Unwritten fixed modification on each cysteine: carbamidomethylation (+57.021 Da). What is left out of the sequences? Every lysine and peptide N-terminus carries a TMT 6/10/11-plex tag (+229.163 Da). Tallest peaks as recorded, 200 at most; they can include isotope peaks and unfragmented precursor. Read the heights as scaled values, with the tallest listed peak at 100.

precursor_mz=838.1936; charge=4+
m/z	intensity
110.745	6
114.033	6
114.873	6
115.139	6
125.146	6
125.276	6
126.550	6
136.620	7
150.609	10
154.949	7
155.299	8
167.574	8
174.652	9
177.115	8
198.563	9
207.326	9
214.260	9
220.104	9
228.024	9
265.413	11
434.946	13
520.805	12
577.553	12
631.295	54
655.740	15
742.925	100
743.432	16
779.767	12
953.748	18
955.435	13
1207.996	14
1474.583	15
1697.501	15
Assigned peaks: 631.295: y7 | 742.925: b10²⁺ | 743.432: b10²⁺ isotope
Candidate: KLDPAEPFAGLASSALSVFETEPGGGGMR
Certainty: low, 60%
Precursor neutral mass: 3348.745 Da

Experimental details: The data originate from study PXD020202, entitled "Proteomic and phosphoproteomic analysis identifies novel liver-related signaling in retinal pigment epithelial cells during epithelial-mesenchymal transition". The sample under study is from Homo sapiens. Recorded for this sample: strain: hiPSC-derived retinal pigment epithelium (from IMR-90 fibroblast iPSCs); material: cells. Peptides were generated by digestion with trypsin. The mass spectrometer was Q Exactive. Processing: isotope clusters collapsed and converted to charge 1; other peaks left as measured.